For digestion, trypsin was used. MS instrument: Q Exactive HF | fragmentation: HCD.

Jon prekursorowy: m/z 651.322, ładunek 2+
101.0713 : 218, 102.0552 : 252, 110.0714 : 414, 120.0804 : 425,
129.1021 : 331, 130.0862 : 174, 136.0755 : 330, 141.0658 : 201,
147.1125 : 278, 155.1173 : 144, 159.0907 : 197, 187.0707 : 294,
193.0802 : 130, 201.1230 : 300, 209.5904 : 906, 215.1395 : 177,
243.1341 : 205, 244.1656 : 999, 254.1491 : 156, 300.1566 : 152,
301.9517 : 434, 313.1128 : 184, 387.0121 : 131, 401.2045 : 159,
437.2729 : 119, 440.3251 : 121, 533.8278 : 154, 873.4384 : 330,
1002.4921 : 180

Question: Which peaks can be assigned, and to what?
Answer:
147.1125	y1 +K
244.1656	y2 +P
873.4384	y7
1002.4921	y8 +E
187.0707	b2 +AD
300.1566	b3 +I
129.1021	y1-H2O
130.0862	y1-NH3
101.0713	immonium Q
102.0552	immonium E
159.0907	immonium W

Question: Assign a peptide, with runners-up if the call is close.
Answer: ADIEWDQSLPK
Match probability: 99%

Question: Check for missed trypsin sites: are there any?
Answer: No, none.